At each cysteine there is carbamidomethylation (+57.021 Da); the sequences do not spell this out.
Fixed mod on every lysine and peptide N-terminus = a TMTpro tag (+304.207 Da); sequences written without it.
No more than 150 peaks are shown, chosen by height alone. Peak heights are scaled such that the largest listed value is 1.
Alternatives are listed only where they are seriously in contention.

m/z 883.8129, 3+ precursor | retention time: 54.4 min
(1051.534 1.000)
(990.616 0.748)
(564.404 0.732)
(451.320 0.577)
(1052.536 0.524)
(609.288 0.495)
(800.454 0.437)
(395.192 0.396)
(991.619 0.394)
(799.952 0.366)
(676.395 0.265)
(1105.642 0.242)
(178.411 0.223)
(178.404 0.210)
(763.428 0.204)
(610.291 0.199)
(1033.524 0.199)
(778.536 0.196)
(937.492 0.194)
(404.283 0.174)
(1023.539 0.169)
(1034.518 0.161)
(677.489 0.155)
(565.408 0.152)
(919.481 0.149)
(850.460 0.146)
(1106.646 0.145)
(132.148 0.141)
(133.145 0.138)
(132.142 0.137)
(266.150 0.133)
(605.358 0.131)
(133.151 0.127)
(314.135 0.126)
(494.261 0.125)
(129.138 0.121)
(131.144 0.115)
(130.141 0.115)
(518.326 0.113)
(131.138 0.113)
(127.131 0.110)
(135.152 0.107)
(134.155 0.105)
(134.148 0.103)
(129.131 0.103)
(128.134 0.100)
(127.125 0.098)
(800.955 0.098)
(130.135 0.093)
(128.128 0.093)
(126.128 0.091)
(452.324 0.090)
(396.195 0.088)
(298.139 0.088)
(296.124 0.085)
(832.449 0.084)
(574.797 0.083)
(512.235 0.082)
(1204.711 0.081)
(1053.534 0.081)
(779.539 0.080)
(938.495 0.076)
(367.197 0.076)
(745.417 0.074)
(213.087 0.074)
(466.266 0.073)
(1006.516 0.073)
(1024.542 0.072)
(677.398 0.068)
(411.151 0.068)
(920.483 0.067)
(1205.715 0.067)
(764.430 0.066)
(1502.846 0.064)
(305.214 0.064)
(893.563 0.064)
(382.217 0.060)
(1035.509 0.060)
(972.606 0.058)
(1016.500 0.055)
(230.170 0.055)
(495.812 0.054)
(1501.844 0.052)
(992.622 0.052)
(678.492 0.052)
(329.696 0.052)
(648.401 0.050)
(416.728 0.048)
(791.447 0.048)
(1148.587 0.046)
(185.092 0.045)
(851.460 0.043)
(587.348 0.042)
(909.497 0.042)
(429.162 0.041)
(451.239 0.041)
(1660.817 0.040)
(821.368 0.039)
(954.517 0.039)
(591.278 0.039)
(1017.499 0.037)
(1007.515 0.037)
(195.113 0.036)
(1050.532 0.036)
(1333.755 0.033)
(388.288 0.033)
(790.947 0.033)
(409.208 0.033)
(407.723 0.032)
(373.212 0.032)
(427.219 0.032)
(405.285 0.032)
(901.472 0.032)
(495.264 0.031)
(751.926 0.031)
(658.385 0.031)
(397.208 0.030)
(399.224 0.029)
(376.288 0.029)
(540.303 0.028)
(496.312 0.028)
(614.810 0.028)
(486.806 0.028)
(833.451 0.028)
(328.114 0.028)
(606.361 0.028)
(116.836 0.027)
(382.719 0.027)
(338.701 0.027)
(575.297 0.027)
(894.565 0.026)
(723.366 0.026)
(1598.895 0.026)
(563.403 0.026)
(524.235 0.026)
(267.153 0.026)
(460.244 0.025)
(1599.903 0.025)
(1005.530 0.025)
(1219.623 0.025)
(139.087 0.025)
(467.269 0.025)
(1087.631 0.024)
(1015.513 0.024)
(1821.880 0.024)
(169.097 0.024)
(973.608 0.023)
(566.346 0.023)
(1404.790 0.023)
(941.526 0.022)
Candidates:
1) VNSASSSNPPAEVDPDTILK (0.99)
Bonds covered: 19 of 19
Species: Homo sapiens
Residues whose order the peaks leave open: none
Fragment matches:
* 451.320 = y1
* 564.404 = y2
* 677.489 = y3
* 778.536 = y4
* 893.563 = y5
* 990.616 = y6
* 495.812 = y6++
* 1105.642 = y7
* 1204.711 = y8
* 1333.755 = y9
* 1404.790 = y10
* 1501.844 = y11
* 1598.895 = y12
* 799.952 = y12++
* 404.283 = b1
* 518.326 = b2
* 605.358 = b3
* 676.395 = b4
* 763.428 = b5
* 850.460 = b6
* 937.492 = b7
* 1051.534 = b8
* 1148.587 = b9
* 972.606 = y6-H2O
* 486.806 = y6-H2O++
* 1087.631 = y7-H2O
* 790.947 = y12-H2O++
* 587.348 = b3-H2O
* 658.385 = b4-H2O
* 745.417 = b5-H2O
* 832.449 = b6-H2O
* 919.481 = b7-H2O
* 1033.524 = b8-H2O
* 376.288 = a1
* 648.401 = a4
* 909.497 = a7
* 1023.539 = a8
* 169.097 = internal-PA
* 185.092 = internal-DP-CO
* 195.113 = internal-PP
* 213.087 = internal-DP
* 266.150 = internal-PPA
* 296.124 = internal-PDT-H2O
* 298.139 = internal-PAE
* 314.135 = internal-PDT
* 328.114 = internal-DPD
* 395.192 = internal-PPAE
* 397.208 = internal-PAEV
* 427.219 = internal-PDTI
* 429.162 = internal-DPDT
* 494.261 = internal-PPAEV
* 512.235 = internal-PAEVD
* 540.303 = internal-PDTIL
* 609.288 = internal-PPAEVD
* 305.214 = cleaved tag
* 126.128 = reporter ion
* 127.125 = reporter ion
* 127.131 = reporter ion
* 128.128 = reporter ion
* 128.134 = reporter ion
* 129.131 = reporter ion
* 129.138 = reporter ion
* 130.135 = reporter ion
* 130.141 = reporter ion
* 131.138 = reporter ion
* 131.144 = reporter ion
* 132.142 = reporter ion
* 132.148 = reporter ion
* 133.145 = reporter ion
* 133.151 = reporter ion
* 134.148 = reporter ion
* 134.155 = reporter ion
* 135.152 = reporter ion
* 267.153 = internal-PPA iso1
* 396.195 = internal-PPAE iso1
* 405.285 = b1 iso1
* 452.324 = y1 iso1
* 495.264 = internal-PPAEV iso1
* 496.312 = y6++ iso1
* 565.408 = y2 iso1
* 606.361 = b3 iso1
* 610.291 = internal-PPAEVD iso1
* 677.398 = b4 iso1
* 678.492 = y3 iso1
* 764.430 = b5 iso1
* 779.539 = y4 iso1
* 791.447 = y12-H2O++ iso1
* 800.454 = y12++ iso1
* 800.955 = y12++ iso2
* 833.451 = b6-H2O iso1
* 851.460 = b6 iso1
* 894.565 = y5 iso1
* 920.483 = b7-H2O iso1
* 938.495 = b7 iso1
* 973.608 = y6-H2O iso1
* 991.619 = y6 iso1
* 992.622 = y6 iso2
* 1024.542 = a8 iso1
* 1052.536 = b8 iso1
* 1053.534 = b8 iso2
* 1106.646 = y7 iso1
* 1205.715 = y8 iso1
* 1502.846 = y11 iso1
* 1599.903 = y12 iso1

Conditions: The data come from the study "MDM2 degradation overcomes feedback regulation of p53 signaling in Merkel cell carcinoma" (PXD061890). Sampled organism(s): Homo sapiens. The proteins underwent trypsin digestion. Fragmentation by HCD; spectra measured on Orbitrap Fusion Lumos.